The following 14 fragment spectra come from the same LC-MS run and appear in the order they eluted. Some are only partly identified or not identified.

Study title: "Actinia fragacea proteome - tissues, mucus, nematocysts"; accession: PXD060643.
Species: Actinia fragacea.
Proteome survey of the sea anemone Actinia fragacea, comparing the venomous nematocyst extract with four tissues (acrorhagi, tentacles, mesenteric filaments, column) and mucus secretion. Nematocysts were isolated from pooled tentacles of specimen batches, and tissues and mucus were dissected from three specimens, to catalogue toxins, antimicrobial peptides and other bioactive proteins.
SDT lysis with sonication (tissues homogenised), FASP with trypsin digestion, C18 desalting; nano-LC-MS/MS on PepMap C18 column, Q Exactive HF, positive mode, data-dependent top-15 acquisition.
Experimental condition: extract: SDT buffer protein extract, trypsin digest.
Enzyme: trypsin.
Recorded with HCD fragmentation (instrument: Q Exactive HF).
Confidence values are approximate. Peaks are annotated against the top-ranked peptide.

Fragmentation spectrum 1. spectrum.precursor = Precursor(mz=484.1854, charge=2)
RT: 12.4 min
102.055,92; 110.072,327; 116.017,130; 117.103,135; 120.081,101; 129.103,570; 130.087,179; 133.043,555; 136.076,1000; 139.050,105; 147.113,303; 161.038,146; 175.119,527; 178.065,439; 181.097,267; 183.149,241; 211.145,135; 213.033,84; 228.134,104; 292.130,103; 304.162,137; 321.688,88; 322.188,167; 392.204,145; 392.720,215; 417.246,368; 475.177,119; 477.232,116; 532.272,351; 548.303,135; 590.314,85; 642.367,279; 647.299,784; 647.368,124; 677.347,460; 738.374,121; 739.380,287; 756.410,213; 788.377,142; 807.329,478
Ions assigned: nothing assigned
Match: unidentified

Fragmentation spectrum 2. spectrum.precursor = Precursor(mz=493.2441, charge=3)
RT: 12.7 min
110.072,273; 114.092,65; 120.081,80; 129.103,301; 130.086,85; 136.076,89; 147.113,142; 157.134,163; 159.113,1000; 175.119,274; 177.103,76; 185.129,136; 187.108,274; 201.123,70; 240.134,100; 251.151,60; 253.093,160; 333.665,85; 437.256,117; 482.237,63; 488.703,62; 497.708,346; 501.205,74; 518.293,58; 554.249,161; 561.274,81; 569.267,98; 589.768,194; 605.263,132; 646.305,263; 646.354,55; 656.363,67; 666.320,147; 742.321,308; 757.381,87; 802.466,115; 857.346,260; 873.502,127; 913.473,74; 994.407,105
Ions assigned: y1 +R (175.119), y5 (605.263), y6 +H (742.321), y7 +D (857.346), y8 +H (994.407), y8^2 (497.708), y9^2 +I (554.249), y10^2 +A (589.768), y11^2 +L (646.305), b2 +SV (187.108), y4-NH3 (501.205), y8-H2O^2 (488.703), a2 (159.113), int LA-CO (157.134), int LA (185.129), int IH (251.151), int HD (253.093), imm(H) (110.072)
Match: SVLAIHDHSNNDR, 99%
Error: +2.4 ppm; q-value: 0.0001

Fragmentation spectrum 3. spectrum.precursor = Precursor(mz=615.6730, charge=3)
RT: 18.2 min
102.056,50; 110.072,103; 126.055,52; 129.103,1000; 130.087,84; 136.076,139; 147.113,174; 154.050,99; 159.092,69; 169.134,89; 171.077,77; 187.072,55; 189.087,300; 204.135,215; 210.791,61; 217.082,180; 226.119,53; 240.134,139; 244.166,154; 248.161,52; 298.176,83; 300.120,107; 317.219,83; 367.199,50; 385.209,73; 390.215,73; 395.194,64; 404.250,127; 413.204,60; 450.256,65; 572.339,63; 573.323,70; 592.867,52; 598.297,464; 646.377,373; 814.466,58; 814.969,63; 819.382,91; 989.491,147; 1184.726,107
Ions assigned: y1 +K (147.113), y2 +T (248.161), y4 +TT (450.256), y6 +PV (646.377), y11 (1184.726), y11^2 (592.867), y15^2 (814.466), b2 +SE (217.082), y1-H2O (129.103), y1-NH3 (130.087), a2 (189.087), int PVT (298.176), imm(E) (102.056), y15^2+i (814.969)
Match: SEGEEKPVTLKPVTTTK as its M+1 isotope, 90%
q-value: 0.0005; From protein: Bleomycin hydrolase (LOC116295917, A0A6P8I4L2)

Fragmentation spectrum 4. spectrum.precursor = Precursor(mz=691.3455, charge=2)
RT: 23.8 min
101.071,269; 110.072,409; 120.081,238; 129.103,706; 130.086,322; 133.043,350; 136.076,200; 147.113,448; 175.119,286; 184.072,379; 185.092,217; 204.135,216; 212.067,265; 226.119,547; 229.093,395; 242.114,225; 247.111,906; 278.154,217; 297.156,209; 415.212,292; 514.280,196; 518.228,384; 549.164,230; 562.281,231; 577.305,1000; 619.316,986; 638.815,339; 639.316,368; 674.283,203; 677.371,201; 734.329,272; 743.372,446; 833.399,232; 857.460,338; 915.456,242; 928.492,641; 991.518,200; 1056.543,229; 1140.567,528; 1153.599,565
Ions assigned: y2 +PM (247.111), y5 +PSS (518.228), y7 +PK (743.372), y9 +TA (915.456), y11 +PQ (1140.567), y12^2 +P (619.316), b3 +SGP (242.114), b7 (639.316), y11-NH3^2 (562.281), y13-H2O^2 (638.815), imm(Q) (101.071)
Match: SGPPQTAPKPSSPM, 85%
Error: +4.1 ppm; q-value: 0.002; From protein: PDZ and LIM domain protein 5-like isoform X1 (LOC116308055, A0A6P8J2Q6)

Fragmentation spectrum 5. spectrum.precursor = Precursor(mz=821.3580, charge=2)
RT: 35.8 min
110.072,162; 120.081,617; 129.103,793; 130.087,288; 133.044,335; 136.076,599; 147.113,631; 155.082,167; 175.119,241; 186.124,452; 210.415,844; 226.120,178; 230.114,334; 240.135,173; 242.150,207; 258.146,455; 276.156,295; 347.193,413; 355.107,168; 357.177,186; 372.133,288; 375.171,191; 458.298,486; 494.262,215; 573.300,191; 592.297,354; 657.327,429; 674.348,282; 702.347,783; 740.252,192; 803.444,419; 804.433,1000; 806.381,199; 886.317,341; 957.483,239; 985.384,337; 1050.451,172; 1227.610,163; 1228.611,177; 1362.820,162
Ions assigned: y1 +K (147.113), y2 +E (276.156), y3 +A (347.193), y4 +F (494.262), y5 +Y (657.327), b3 +C(cam)PN (372.133), b7 (886.317), b8 +V (985.384), y1-H2O (129.103), y1-NH3 (130.087), y2-H2O (258.146), b3-NH3 (355.107), b6-NH3 (740.252), a1 (133.044), imm(F) (120.081), imm(Y) (136.076)
Match: C(cam)PNC(cam)N(-nh3)KEVYFAEK, 60%; alternatively C(cam)PN(-nh3)C(cam)NKEVYFAEK, 10%

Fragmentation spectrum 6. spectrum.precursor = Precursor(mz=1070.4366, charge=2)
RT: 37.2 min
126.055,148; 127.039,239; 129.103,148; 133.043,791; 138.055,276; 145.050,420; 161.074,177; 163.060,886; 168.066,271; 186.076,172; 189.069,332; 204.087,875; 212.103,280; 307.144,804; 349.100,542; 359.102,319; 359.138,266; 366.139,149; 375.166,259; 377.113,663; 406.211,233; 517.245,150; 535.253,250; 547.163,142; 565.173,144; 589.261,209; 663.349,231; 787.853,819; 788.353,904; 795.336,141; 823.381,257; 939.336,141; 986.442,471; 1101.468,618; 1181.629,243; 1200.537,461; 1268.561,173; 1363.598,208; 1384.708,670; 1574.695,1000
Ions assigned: y2 +C(cam)K (307.144), y3 +V (406.211), y4 +E (535.253), y5 +K (663.349), y6 +C(cam) (823.381), y7 +Y (986.442), y8 +D (1101.468), y9 +V (1200.537), y10 +Y (1363.598), y12 +PN (1574.695), y12^2 (787.853), b2 +GM (189.069), b3 +C(cam) (349.100), b5 +TD (565.173), b8 +PNY (939.336), y1-H2O (129.103), y4-H2O (517.245), b5-H2O (547.163), a2 (161.074), int PN (212.103), int C(cam)TD-H2O (359.102), int PNY (375.166), int C(cam)TD (377.113), int PNYVD (589.261), imm(C(cam)) (133.043), y12^2+i (788.353)
Match: GMC(cam)TDPNYVDYC(cam)KEVC(cam)K as its M+1 isotope, 99%
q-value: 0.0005; From protein: Metalloendopeptidase (LOC116290089, A0A6P8HBG8)

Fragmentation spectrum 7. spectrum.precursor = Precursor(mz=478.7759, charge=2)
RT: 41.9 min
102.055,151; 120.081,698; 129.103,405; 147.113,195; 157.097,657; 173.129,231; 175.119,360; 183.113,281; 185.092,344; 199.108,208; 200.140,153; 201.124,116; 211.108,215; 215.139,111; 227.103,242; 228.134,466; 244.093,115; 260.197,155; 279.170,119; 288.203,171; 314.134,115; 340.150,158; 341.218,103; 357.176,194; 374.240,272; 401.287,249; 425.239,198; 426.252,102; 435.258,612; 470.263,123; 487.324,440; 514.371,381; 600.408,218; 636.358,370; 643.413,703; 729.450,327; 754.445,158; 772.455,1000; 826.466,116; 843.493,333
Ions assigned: y1 +R (175.119), y2 +L (288.203), y3 +L (401.287), y4 +L (514.371), y5 +E (643.413), y6 +E (772.455), y7^2 +P (435.258), b2 +SP (185.092), b3 +E (314.134), y6-H2O (754.445), y7-H2O^2 (426.252), a2 (157.097), p-NH3^2 (470.263), int PE-CO (199.108), int PE (227.103), imm(E) (102.055)
Match: SPEELLLR, 99%
Error: +3.6 ppm; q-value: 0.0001; From protein: Fimbrin (LOC116306387, A0A6P8J2J9)

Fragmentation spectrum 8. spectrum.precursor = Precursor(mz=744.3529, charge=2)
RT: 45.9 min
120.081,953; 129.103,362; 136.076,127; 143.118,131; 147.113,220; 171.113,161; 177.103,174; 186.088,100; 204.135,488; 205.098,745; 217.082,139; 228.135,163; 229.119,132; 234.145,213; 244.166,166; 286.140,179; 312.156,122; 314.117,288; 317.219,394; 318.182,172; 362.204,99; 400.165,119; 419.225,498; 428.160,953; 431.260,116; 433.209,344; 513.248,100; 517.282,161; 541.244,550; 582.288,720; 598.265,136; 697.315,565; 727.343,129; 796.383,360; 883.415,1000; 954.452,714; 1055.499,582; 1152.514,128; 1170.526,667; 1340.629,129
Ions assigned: y1 +K (147.113), y2 +S (234.145), y3 +Q (362.204), y4 +G (419.225), y5 +Y (582.288), y6 +D (697.315), y7 +V (796.383), y8 +S (883.415), y9 +A (954.452), y10 +T (1055.499), y11 +D (1170.526), y13 +GL (1340.629), b2 +FG (205.098), b3 +L (318.182), b4 +D (433.209), y1-H2O (129.103), y11-H2O (1152.514), a2 (177.103), int GL-CO (143.118), int GL (171.113), int GQ (186.088), int DT (217.082), int LD (229.119), int GLD (286.140), imm(F) (120.081), imm(Y) (136.076)
Match: FGLDTASVDYGQSK, 99%
Error: -1.8 ppm; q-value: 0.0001; From protein: Uncharacterized protein LOC116301395 (LOC116301395, A0A6P8IID8)

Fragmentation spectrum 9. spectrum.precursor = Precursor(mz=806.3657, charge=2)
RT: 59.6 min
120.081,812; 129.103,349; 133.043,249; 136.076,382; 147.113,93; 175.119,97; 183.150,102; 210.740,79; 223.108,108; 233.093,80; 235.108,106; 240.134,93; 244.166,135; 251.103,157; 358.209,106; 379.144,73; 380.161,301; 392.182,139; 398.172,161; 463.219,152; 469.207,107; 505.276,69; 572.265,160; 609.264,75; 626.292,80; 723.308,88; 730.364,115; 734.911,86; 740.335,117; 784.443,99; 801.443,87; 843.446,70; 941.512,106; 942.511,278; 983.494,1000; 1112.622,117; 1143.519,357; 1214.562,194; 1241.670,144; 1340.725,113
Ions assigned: y1 +K (147.113), y2 +P (244.166), y3 +N (358.209), y4 +F (505.276), y9 (983.494), y10 +C(cam) (1143.519), y10^2 (572.265), y11 +A (1214.562), b2 +YS (251.103), b3 +F (398.172), b4 +A (469.207), y1-H2O (129.103), b2-H2O (233.093), b3-H2O (380.161), a2 (223.108), int SF (235.108), int FAC(cam) (379.144), int PN(-nh3)GLNF (626.292), imm(F) (120.081), imm(C(cam)) (133.043), imm(Y) (136.076)
Match: YSFAC(cam)PN(-nh3)GLNFNPK, 35%; alternatively YSFAC(cam)PNGLN(-nh3)FNPK, 35%

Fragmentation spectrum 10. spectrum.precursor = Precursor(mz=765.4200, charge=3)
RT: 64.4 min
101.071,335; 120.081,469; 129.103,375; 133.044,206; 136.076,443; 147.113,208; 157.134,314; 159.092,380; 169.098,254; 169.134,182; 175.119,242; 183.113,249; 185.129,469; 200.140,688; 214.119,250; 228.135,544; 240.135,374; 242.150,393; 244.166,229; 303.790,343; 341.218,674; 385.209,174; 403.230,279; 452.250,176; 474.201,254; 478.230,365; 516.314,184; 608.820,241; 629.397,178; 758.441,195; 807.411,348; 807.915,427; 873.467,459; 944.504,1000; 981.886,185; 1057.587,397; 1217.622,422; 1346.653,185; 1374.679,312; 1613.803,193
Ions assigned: y13 (1374.679), y16 +PAA (1613.803), y16^2 (807.411), b2 +QV (228.135), b3 +L (341.218), b4-NH3 (452.250), a1 (101.071), a2 (200.140), int PAA (240.135), imm(W) (159.092), y16^2+i (807.915)
Match: QVLQVIPAAPVTALAHHSAWNA, 25%

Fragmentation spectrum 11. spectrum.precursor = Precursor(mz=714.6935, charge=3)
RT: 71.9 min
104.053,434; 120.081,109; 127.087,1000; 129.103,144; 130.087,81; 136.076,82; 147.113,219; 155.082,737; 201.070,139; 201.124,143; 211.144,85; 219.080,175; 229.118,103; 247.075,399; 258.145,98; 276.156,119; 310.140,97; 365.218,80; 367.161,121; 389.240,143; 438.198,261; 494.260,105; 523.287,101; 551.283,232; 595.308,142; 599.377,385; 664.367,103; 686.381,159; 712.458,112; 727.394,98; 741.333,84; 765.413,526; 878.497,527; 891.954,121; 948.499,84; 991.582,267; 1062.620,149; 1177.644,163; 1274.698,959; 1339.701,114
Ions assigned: y1 +K (147.113), y2 +E (276.156), y3 +L (389.240), y5 +PL (599.377), y6 +I (712.458), y12 (1339.701), y16^2 (891.954), y17^2 +L (948.499), b2 +MD (247.075), y1-H2O (129.103), y1-NH3 (130.087), y2-H2O (258.145), a2 (219.080), imm(M) (104.053), imm(F) (120.081)
Match: MDLDNTIGGHNFDIPLLEK, 90%
Error: +5.8 ppm; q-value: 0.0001

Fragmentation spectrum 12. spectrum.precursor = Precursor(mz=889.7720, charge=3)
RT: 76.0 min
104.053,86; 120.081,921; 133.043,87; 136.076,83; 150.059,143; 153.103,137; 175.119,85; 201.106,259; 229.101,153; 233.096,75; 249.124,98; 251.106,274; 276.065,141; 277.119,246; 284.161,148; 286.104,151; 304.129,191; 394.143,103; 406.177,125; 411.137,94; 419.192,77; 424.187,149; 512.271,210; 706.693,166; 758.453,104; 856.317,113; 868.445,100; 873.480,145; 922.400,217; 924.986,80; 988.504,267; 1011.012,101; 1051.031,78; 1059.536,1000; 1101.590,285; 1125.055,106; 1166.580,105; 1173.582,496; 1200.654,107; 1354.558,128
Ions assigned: y1 +R (175.119), y7 (758.453), y8 +D (873.480), y9 +D (988.504), y10 +L (1101.590), y11 +V (1200.654), y16^2 (868.445), y17^2 +I (924.986), y19^2 +GD (1011.012), y20^2 +P (1059.536), y21^2 +M (1125.055), y22^2 +P (1173.582), b4 (419.192), b13 (1354.558), y20-NH3^2 (1051.031), b3-H2O (304.129), int PM-CO (201.106), int PM (229.101), imm(M) (104.053), imm(F) (120.081)
Match: SSFPMPGDIVEGDIVLDDNTAALLR, carrying a sodium ion in place of a proton (+21.982 Da) at an undetermined site, 90%
From protein: Metalloendopeptidase (LOC116290089, A0A6P8HBG8)

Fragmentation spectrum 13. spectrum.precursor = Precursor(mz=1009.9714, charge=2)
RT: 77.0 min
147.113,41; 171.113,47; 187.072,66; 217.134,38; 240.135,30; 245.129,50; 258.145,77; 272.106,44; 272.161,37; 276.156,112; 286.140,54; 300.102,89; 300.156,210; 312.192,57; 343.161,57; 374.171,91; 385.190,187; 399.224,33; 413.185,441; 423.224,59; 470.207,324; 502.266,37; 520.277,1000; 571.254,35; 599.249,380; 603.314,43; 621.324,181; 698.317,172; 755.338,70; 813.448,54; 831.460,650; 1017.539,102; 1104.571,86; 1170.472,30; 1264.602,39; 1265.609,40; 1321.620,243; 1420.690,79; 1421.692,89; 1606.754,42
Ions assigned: y1 +K (147.113), y2 +E (276.156), y3 +F (423.224), y4 +P (520.277), y5 +T (621.324), y7 +PL (831.460), y8 +W (1017.539), y9 +S (1104.571), y10 +C(cam) (1264.602), y11 +G (1321.620), y12 +V (1420.690), y14 +GE (1606.754), b3 +C(pyrocam)GV (300.102), b4 +I (413.185), b5 +G (470.207), b6 +E (599.249), b7 +V (698.317), b8 +G (755.338), y2-H2O (258.145), y4-H2O (502.266), y5-H2O (603.314), y7-H2O (813.448), b11-H2O (1170.472), a3 (272.106), a4 (385.190), a6 (571.254), int IG (171.113), int GE (187.072), int PF-CO (217.134), int PF (245.129), int GEV (286.140), int IGE (300.156), int PLT (312.192), int GEVG (343.161), int PFE (374.171), int VIGE (399.224), y10+i (1265.609), y12+i (1421.692)
Match: C(pyrocam)GVIGEVGC(cam)SWPLTPFEK, 70%

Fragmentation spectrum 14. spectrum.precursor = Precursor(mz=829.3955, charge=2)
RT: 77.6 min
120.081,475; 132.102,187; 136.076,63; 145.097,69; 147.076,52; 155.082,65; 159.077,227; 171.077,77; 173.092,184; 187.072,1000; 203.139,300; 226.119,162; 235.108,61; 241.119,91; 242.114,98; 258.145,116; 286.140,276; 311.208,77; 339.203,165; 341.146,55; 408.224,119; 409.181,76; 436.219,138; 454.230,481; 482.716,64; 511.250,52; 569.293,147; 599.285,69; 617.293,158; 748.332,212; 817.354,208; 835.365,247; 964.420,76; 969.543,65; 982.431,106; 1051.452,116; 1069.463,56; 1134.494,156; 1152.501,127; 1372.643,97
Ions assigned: y1 +L (132.102), y2 +A (203.139), y13 (1372.643), b2 +DA (187.072), b3 +V (286.140), b6 +PGA (511.250), a2 (159.077), a3 (258.145), int TA-CO (145.097), int PG (155.082), int TA (173.092), int PGA (226.119), int SF (235.108), int PGAL (339.203), int PGALD (454.230), int PGALDY (617.293), imm(F) (120.081), imm(Y) (136.076)
Match: DAVPGALDYMSFSTAL, 75%